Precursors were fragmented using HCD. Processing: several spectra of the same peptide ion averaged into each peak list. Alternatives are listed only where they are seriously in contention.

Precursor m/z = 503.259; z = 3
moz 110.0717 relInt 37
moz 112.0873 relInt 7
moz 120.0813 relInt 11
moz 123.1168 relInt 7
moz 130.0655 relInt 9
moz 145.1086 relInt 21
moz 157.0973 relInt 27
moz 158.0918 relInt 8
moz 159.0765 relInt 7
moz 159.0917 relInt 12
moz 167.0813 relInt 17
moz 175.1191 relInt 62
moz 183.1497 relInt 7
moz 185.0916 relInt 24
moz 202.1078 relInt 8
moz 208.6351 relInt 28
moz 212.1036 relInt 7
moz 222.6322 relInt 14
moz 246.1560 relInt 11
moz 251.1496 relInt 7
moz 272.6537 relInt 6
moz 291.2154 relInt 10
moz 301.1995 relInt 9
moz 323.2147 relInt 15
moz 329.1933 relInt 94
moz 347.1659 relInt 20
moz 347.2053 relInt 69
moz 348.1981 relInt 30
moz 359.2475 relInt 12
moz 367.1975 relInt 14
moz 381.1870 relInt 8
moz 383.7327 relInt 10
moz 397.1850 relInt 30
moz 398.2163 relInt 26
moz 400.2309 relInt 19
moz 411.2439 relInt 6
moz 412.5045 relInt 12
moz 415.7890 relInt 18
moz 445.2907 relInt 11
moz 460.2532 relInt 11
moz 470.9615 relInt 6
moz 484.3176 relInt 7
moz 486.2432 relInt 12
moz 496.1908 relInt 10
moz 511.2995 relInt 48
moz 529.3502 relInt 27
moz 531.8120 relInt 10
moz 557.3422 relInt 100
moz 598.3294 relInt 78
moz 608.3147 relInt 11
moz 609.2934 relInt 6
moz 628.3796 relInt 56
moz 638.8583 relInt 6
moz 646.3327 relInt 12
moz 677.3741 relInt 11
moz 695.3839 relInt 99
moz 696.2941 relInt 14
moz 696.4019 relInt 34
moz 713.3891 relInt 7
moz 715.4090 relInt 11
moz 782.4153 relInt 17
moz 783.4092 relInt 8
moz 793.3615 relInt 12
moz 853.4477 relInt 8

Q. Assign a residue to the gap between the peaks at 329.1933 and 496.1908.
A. Measured gap 166.9975 versus residue mass 166.9984: a match to serine (S) with phosphorylation.

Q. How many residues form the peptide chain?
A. 13 residues long.

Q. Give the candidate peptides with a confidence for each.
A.
  (itraq4)-TTPLASPSLS(ph)PGR (0.99)

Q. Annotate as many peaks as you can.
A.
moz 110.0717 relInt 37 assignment unknown
moz 112.0873 relInt 7 assignment immonium R-NH3
moz 120.0813 relInt 11 assignment unknown
moz 123.1168 relInt 7 assignment unknown
moz 130.0655 relInt 9 assignment unknown
moz 145.1086 relInt 21 assignment tag ion
moz 157.0973 relInt 27 assignment int. SP-CO
moz 158.0918 relInt 8 assignment y1-NH3
moz 159.0765 relInt 7 assignment int. AS
moz 159.0917 relInt 12 assignment unknown
moz 167.0813 relInt 17 assignment int. SP-H2O
moz 175.1191 relInt 62 assignment y1
moz 183.1497 relInt 7 assignment unknown
moz 185.0916 relInt 24 assignment int. SP
moz 202.1078 relInt 8 assignment unknown
moz 208.6351 relInt 28 assignment unknown
moz 212.1036 relInt 7 assignment unknown
moz 222.6322 relInt 14 assignment unknown
moz 246.1560 relInt 11 assignment b1
moz 251.1496 relInt 7 assignment unknown
moz 272.6537 relInt 6 assignment unknown
moz 291.2154 relInt 10 assignment unknown
moz 301.1995 relInt 9 assignment unknown
moz 323.2147 relInt 15 assignment unknown
moz 329.1933 relInt 94 assignment y3
moz 347.1659 relInt 20 assignment unknown
moz 347.2053 relInt 69 assignment b2
moz 348.1981 relInt 30 assignment y7-H3PO4++
moz 359.2475 relInt 12 assignment unknown
moz 367.1975 relInt 14 assignment unknown
moz 381.1870 relInt 8 assignment unknown
moz 383.7327 relInt 10 assignment unknown
moz 397.1850 relInt 30 assignment y7++
moz 398.2163 relInt 26 assignment y4-H3PO4
moz 400.2309 relInt 19 assignment unknown
moz 411.2439 relInt 6 assignment unknown
moz 412.5045 relInt 12 assignment unknown
moz 415.7890 relInt 18 assignment unknown
moz 445.2907 relInt 11 assignment unknown
moz 460.2532 relInt 11 assignment unknown
moz 470.9615 relInt 6 assignment unknown
moz 484.3176 relInt 7 assignment unknown
moz 486.2432 relInt 12 assignment unknown
moz 496.1908 relInt 10 assignment y4
moz 511.2995 relInt 48 assignment y5-H3PO4
moz 529.3502 relInt 27 assignment a4
moz 531.8120 relInt 10 assignment unknown
moz 557.3422 relInt 100 assignment b4
moz 598.3294 relInt 78 assignment y6-H3PO4
moz 608.3147 relInt 11 assignment unknown
moz 609.2934 relInt 6 assignment unknown
moz 628.3796 relInt 56 assignment b5
moz 638.8583 relInt 6 assignment unknown
moz 646.3327 relInt 12 assignment unknown
moz 677.3741 relInt 11 assignment unknown
moz 695.3839 relInt 99 assignment y7-H3PO4
moz 696.2941 relInt 14 assignment unknown
moz 696.4019 relInt 34 assignment unknown
moz 713.3891 relInt 7 assignment unknown
moz 715.4090 relInt 11 assignment b6
moz 782.4153 relInt 17 assignment y8-H3PO4
moz 783.4092 relInt 8 assignment y8-H3PO4 13C
moz 793.3615 relInt 12 assignment y7
moz 853.4477 relInt 8 assignment y9-H3PO4

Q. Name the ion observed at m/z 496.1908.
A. You are looking at y4 at m/z 496.1908, which corresponds to the last 4 residues (SPGR), charge 1+.

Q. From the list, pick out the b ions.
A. b1, b2, b4, b5 and b6.

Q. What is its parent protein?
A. Protein ELYS (Ahctf1, Q8CJF7), residues 1209 to 1221.

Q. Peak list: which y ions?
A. y1, y3, y4 and y7.